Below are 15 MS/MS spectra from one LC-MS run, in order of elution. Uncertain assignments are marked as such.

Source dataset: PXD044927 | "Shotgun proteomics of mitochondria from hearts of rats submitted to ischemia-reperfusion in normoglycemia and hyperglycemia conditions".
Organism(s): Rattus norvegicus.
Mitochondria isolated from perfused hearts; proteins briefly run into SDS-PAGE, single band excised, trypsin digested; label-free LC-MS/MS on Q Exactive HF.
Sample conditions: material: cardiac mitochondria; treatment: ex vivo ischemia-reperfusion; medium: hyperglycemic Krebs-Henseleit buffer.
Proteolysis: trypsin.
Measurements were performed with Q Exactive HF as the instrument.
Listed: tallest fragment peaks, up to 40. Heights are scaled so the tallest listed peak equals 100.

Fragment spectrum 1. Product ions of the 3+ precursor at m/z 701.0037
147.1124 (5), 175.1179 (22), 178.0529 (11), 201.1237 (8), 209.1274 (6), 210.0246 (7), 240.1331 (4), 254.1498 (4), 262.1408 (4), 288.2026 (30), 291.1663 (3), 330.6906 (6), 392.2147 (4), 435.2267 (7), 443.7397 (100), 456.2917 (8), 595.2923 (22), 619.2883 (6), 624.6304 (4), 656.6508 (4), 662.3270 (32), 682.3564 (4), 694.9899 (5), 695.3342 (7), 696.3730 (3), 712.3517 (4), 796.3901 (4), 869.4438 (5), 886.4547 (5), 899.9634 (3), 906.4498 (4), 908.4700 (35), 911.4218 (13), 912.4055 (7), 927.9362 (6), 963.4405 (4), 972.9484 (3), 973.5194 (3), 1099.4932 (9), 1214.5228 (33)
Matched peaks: 175.1179 y1 | 330.6906 y5++ | 443.7397 y7++ | 595.2923 y10++ | 624.6304 y16+++ | 662.3270 y17+++ | 796.3901 b7 | 911.4218 b8 | 1099.4932 b10 | 1214.5228 b11 | 963.4405 b17++ | 869.4438 y7-NH3 | 435.2267 y7-NH3++ | 927.9362 y16-NH3++ | 201.1237 a2 | 694.9899 p-NH3+++
First choice: DLPNRAEDTSDPERTVER as its M+1 isotope (prob. 0.90)

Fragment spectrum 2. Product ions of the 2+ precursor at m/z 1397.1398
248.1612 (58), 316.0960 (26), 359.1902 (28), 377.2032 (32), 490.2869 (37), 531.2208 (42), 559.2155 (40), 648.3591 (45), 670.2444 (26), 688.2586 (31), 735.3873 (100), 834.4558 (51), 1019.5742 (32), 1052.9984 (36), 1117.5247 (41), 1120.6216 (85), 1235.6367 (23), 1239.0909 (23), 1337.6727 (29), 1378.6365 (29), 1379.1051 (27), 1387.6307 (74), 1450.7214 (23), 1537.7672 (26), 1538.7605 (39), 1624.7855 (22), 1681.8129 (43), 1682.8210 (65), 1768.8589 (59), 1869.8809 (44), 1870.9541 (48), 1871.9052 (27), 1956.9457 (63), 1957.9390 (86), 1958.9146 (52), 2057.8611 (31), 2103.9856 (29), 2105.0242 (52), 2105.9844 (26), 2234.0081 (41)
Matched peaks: 248.1612 y2 | 377.2032 y3 | 490.2869 y4 | 648.3591 y6 | 735.3873 y7 | 834.4558 y8 | 1019.5742 y10 | 1120.6216 y11 | 1235.6367 y12 | 1450.7214 y14 | 1537.7672 y15 | 1624.7855 y16 | 1681.8129 y17 | 1768.8589 y18 | 1869.8809 y19 | 1956.9457 y20 | 2103.9856 y21 | 316.0960 b2 | 559.2155 b5 | 688.2586 b6 | 359.1902 y3-H2O | 670.2444 b6-H2O | 531.2208 a5 | 1387.6307 p-NH3++ | 1538.7605 y15 13C | 1682.8210 y17 13C | 1957.9390 y20 13C
First choice: SC[+125.0477]SGVEFSTSGSSNTDTGKVSGTLETK as its M+2 isotope (prob. 0.99)

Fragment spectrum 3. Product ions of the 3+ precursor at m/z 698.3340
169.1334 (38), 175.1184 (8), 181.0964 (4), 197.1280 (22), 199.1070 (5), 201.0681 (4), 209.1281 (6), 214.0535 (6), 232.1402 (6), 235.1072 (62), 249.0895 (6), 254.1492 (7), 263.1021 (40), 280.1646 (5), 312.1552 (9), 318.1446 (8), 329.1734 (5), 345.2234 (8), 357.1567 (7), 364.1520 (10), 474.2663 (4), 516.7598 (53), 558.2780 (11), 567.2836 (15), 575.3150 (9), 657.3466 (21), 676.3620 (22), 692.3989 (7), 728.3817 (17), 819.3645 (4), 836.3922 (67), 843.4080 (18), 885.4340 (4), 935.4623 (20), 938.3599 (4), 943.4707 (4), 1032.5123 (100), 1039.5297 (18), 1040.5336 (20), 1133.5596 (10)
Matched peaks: 175.1184 y1 | 657.3466 y5 | 329.1734 y5++ | 728.3817 y6 | 843.4080 y7 | 1039.5297 y9 | 249.0895 b2 | 938.3599 b8 | 1040.5336 y9 13C
First choice: TM[+15.9949]DEMGKEIPVDAPWQAR as its M+3 isotope (prob. 0.80) / TMDEM[+15.9949]GKEIPVDAPWQAR as its M+3 isotope (prob. 0.10)
These differ only in where the modification sits.

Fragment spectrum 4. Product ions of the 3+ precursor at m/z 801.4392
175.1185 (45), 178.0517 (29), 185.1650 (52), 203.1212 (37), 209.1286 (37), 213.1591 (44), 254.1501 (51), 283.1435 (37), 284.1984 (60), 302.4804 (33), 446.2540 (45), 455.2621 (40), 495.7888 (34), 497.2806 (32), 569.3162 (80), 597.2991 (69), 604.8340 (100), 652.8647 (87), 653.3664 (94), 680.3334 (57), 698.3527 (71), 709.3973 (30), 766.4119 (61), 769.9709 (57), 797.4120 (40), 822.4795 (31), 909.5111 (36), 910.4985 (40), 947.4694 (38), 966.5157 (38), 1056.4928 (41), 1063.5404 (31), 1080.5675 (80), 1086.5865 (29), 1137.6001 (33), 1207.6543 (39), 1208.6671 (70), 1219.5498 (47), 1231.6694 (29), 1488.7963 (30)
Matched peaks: 597.2991 y5 | 698.3527 y6 | 797.4120 y7 | 910.4985 y8 | 1207.6543 y11 | 652.8647 y12++ | 1488.7963 y14 | 284.1984 b3 | 680.3334 y6-H2O | 766.4119 b8-NH3 | 653.3664 y12++ 13C | 1208.6671 y11 13C
First choice: GLLATQQAEPSPPSILVTPSEHK as its M+2 isotope (prob. 0.90)

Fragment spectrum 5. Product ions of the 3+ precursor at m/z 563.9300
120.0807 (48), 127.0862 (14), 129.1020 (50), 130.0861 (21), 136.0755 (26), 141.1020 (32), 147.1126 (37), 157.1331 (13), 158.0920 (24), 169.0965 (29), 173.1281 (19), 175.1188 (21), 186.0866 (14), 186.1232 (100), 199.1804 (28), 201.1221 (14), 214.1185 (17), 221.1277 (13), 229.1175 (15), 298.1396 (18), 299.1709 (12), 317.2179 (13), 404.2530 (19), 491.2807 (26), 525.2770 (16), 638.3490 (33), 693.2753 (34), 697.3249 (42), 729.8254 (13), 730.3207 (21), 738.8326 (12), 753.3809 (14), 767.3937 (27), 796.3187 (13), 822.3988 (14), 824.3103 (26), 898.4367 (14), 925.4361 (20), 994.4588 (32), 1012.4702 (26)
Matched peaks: 147.1126 y1 | 317.2179 y3 | 404.2530 y4 | 491.2807 y5 | 638.3490 y6 | 767.3937 y7 | 738.8326 y13++ | 214.1185 b2 | 693.2753 b6 | 824.3103 b7 | 129.1020 y1-H2O | 130.0861 y1-NH3 | 729.8254 y13-H2O++ | 730.3207 y13-NH3++ | 186.1232 a2 | 201.1221 internal VE-CO | 229.1175 internal VE | 299.1709 internal VQA | 120.0807 Imm-F
First choice: NVQAEEMVEFSSGLK + a sodium ion in place of a proton (+21.982 Da) (site open) (prob. 0.90)

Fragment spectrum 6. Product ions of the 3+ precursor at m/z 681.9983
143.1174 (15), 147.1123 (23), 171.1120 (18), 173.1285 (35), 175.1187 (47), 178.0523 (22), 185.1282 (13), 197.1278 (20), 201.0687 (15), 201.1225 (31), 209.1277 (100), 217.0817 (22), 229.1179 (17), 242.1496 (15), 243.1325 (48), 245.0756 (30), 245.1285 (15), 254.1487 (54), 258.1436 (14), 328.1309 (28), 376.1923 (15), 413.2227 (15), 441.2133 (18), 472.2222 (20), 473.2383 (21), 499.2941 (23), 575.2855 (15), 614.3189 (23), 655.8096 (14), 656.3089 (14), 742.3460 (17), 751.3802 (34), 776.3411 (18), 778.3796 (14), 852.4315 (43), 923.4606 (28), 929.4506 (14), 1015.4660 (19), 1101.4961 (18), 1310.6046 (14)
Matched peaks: 175.1187 y1 | 742.3460 y5 | 1101.4961 y9 | 328.1309 b2 | 923.4606 b9-H2O
First choice: VC[+125.0477]SAVVSGLSSGQEYQFR as its M+2 isotope (prob. 0.60) / anything else (prob. 0.40)

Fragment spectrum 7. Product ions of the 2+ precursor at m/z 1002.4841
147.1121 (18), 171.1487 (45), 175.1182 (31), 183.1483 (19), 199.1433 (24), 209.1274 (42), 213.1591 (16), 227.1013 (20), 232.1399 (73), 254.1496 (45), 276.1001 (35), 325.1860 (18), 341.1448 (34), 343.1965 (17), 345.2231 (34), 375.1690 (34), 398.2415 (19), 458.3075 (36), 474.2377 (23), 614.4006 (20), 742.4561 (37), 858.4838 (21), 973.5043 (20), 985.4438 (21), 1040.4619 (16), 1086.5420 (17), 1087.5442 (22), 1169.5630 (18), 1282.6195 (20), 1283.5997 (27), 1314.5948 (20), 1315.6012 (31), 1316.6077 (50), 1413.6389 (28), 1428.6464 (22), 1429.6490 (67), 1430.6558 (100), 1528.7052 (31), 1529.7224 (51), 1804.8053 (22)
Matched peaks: 175.1182 y1 | 232.1399 y2 | 345.2231 y3 | 458.3075 y4 | 614.4006 y6 | 742.4561 y7 | 1086.5420 y10 | 1314.5948 y11 | 1428.6464 y12 | 199.1433 b2 | 343.1965 b4 | 474.2377 b5 | 325.1860 b4-H2O | 171.1487 a2 | 276.1001 internal SGM | 375.1690 internal VSGM | 398.2415 internal QGVL | 1087.5442 y10 13C | 1315.6012 y11 13C | 1316.6077 y11 13C2 | 1429.6490 y12 13C | 1430.6558 y12 13C2
First choice: VVSGMVNC[+125.0477]NDDQGVLLGR as its M+3 isotope (prob. 0.40) / VVSGMVN[+0.9840]C[+125.0477]NDDQGVLLGR as its M+2 isotope (prob. 0.40) / VVSGMVNC[+125.0477]N[+0.9840]DDQGVLLGR as its M+2 isotope (prob. 0.15)
Deamidation and a 13C precursor both add about 1 Da.

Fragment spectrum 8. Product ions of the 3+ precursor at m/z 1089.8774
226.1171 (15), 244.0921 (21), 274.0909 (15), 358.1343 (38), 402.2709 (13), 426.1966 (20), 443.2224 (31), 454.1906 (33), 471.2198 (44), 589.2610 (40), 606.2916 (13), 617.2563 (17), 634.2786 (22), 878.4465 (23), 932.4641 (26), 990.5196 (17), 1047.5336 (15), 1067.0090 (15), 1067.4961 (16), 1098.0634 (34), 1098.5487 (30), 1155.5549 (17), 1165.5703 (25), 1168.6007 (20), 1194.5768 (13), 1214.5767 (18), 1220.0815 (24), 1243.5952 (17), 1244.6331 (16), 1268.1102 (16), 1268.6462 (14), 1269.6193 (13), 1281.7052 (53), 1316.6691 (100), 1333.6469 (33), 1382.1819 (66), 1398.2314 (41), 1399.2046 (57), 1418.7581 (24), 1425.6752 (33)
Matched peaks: 402.2709 y4 | 1281.7052 y12 | 1418.7581 y13 | 1316.6691 y23++ | 1398.2314 y24++ | 244.0921 b3 | 358.1343 b4 | 471.2198 b5 | 634.2786 b6 | 454.1906 b5-NH3 | 617.2563 b6-NH3 | 443.2224 a5
First choice: GGENIYPAELEDFFHKHPQVQEAQVVGVK as its M+2 isotope (prob. 0.85) / anything else (prob. 0.15)

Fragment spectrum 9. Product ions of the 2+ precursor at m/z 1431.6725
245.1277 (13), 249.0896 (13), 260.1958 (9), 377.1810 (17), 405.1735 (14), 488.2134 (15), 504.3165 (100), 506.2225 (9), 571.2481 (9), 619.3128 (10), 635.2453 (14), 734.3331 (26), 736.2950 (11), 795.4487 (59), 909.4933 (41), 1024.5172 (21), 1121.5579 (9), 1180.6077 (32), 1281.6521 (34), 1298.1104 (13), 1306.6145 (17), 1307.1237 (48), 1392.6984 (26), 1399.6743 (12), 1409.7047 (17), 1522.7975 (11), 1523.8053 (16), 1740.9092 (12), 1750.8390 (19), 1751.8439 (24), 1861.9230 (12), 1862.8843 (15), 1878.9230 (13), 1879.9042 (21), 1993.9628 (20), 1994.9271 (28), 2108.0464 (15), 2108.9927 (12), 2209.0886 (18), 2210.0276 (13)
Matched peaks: 260.1958 y2 | 504.3165 y4 | 795.4487 y7 | 909.4933 y8 | 1024.5172 y9 | 1180.6077 y11 | 1281.6521 y12 | 1409.7047 y13 | 1522.7975 y14 | 1750.8390 y15 | 1878.9230 y16 | 1306.6145 y23++ | 249.0896 b2 | 1392.6984 y13-NH3 | 1298.1104 y23-NH3++ | 635.2453 b6-H2O | 736.2950 b7-H2O | 245.1277 internal PF | 405.1735 internal PSGY | 506.2225 internal PSGYT | 1307.1237 y23++ 13C | 1523.8053 y14 13C | 1751.8439 y15 13C
First choice: M[+15.9949]TPSGYTLDQC[+125.0477]IQTGVDNPGHPFIK as its M+2 isotope (prob. 0.95)

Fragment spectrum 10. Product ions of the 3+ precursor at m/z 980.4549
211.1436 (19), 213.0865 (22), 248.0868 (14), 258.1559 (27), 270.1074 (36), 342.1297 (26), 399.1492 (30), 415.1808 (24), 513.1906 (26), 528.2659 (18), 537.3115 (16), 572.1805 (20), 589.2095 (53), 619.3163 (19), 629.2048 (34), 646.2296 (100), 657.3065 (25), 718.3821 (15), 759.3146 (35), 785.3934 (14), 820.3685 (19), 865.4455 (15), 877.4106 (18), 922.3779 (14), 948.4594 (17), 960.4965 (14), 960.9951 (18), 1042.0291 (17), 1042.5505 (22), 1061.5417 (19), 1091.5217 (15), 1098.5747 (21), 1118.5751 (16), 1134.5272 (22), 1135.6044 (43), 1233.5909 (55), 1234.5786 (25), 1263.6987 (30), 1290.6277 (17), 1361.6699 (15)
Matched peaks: 248.0868 y2 | 589.2095 y5 | 646.2296 y6 | 759.3146 y7 | 922.3779 y8 | 258.1559 b2 | 877.4106 b7 | 1134.5272 b9 | 1233.5909 b10 | 1361.6699 b11 | 572.1805 y5-NH3 | 629.2048 y6-NH3 | 537.3115 b5-H3PO4 | 1135.6044 b10-H3PO4 | 1263.6987 b11-H3PO4 | 960.4965 b17-H3PO4++ | 1042.0291 b18-H3PO4++ | 1098.5747 b19-H3PO4++ | 213.0865 internal PD | 270.1074 internal GPD | 342.1297 internal PDE | 399.1492 internal GPDE | 415.1808 internal PSTE | 528.2659 internal PSTEL | 657.3065 internal PSTELE | 960.9951 b17-H3PO4++ 13C
First choice: RTPS[+79.9663]LLEQEVKPSTELEYLGPDEND (prob. 0.75) / RT[+79.9663]PSLLEQEVKPSTELEYLGPDEND (prob. 0.10) / anything else (prob. 0.15)
These differ only in where the modification sits.

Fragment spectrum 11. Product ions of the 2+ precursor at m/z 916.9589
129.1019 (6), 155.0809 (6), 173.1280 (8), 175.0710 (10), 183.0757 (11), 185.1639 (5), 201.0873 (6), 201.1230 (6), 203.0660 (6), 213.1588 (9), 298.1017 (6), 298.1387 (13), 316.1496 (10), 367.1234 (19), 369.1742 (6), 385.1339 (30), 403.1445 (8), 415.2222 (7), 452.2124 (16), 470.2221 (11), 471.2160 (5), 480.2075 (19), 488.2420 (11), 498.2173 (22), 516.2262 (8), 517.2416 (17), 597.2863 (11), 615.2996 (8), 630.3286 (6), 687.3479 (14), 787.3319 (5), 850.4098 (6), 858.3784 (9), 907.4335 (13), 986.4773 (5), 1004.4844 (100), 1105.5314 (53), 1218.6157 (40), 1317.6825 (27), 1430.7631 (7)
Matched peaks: 517.2416 y4 | 630.3286 y5 | 687.3479 y6 | 850.4098 y7 | 907.4335 y8 | 1004.4844 y9 | 1105.5314 y10 | 1218.6157 y11 | 1317.6825 y12 | 1430.7631 y13 | 201.0873 b2 | 403.1445 b4 | 516.2262 b5 | 615.2996 b6 | 129.1019 y1-H2O | 201.1230 y2-NH3 | 183.0757 b2-H2O | 298.1017 b3-H2O | 385.1339 b4-H2O | 498.2173 b5-H2O | 597.2863 b6-H2O | 155.0809 internal PG | 175.0710 internal N[+0.9840]S-CO | 185.1639 internal IV-CO | 203.0660 internal N[+0.9840]S | 213.1588 internal IV | 298.1387 internal N[+0.9840]SI-H2O | 316.1496 internal N[+0.9840]SI
First choice: EAN[+0.9840]SIVITPGYGLC[+125.0477]AAK (prob. 0.98)

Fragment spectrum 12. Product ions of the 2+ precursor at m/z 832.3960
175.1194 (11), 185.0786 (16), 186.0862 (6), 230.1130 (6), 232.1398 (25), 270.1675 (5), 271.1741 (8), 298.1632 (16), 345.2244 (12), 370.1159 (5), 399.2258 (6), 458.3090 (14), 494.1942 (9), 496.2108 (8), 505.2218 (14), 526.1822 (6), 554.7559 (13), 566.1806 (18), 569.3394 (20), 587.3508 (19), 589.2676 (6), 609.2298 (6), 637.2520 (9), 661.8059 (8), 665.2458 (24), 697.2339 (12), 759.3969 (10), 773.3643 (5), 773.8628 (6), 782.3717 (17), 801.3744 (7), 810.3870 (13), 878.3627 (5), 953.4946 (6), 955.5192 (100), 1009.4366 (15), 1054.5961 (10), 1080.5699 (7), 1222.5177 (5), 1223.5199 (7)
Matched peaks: 175.1194 y1 | 232.1398 y2 | 345.2244 y3 | 458.3090 y4 | 587.3508 y5 | 759.3969 y7 | 955.5192 y9 | 1054.5961 y10 | 1222.5177 y11 | 230.1130 b3 | 569.3394 y5-H2O | 773.3643 y15-NH3++ | 773.8628 y15-NH3++ 13C | 1223.5199 y11 13C
First choice: TGAIVDVPVGDELLGR with an iron(III) ion in place of three protons (+52.911 Da) (unlocalised) (prob. 0.90)

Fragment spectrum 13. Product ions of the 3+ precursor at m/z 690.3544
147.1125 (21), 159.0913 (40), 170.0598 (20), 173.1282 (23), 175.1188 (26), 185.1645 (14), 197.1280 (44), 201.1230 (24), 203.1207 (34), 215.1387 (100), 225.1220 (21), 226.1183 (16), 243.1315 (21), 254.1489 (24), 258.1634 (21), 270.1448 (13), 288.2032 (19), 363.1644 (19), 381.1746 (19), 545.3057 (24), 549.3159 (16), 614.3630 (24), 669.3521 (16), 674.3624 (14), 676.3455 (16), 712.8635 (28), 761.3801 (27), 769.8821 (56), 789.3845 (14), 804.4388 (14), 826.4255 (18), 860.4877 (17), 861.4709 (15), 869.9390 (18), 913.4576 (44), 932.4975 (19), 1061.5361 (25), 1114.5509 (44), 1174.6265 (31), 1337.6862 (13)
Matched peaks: 147.1125 y1 | 804.4388 y6 | 932.4975 y7 | 1061.5361 y8 | 1174.6265 y9 | 1337.6862 y10 | 669.3521 y10++ | 712.8635 y11++ | 769.8821 y12++ | 826.4255 y13++ | 869.9390 y14++ | 913.4576 y15++ | 243.1315 b2 | 225.1220 b2-H2O | 215.1387 a2 | 173.1282 internal LS-CO | 201.1230 internal LS
First choice: ELSSLNSYLEQLRQMEK as its M+1 isotope (prob. 0.99)

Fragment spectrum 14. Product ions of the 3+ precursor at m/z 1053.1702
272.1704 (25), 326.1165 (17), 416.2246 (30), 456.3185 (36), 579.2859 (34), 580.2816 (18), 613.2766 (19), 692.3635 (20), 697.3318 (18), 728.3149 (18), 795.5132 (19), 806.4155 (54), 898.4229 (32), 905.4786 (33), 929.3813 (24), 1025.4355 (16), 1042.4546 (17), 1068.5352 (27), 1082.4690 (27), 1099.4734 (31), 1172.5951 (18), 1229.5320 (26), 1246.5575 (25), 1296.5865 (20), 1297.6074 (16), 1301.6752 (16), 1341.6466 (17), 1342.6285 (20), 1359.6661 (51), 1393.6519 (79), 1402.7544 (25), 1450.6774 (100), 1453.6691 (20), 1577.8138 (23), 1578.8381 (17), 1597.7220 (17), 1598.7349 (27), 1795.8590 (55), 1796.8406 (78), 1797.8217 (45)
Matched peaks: 272.1704 y2 | 416.2246 y4 | 579.2859 y5 | 692.3635 y6 | 806.4155 y7 | 905.4786 y8 | 1068.5352 y9 | 1296.5865 y10 | 1393.6519 y11 | 697.3318 y11++ | 1450.6774 y12 | 1597.7220 y13 | 1795.8590 y15 | 898.4229 y15++ | 929.3813 b9 | 1042.4546 b10 | 1099.4734 b11 | 1246.5575 b12 | 1359.6661 b13 | 1025.4355 b10-NH3 | 1082.4690 b11-NH3 | 1229.5320 b12-NH3 | 1341.6466 b13-H2O | 1342.6285 b13-NH3 | 326.1165 internal PC[+125.0477] | 613.2766 internal PATDLD | 1598.7349 y13 13C
First choice: SPATDLDDNLGFLPTFGPC[+125.0477]YVNLYGSPR as its M+3 isotope (prob. 0.99)

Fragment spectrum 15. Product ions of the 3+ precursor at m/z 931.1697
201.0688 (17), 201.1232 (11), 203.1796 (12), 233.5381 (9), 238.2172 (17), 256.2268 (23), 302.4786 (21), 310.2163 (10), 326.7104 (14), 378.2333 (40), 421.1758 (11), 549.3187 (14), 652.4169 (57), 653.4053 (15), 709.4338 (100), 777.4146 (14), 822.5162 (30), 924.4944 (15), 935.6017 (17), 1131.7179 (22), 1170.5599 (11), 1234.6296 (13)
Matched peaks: 652.4169 y6 | 326.7104 y6++ | 709.4338 y7 | 822.5162 y8 | 935.6017 y9 | 1131.7179 y11 | 201.1232 internal VT
First choice: FSSAVGLVTIVEC[+125.0477]C[+125.0477]PVLLGPPLLGR as its M+1 isotope (prob. 0.60) / anything else (prob. 0.40)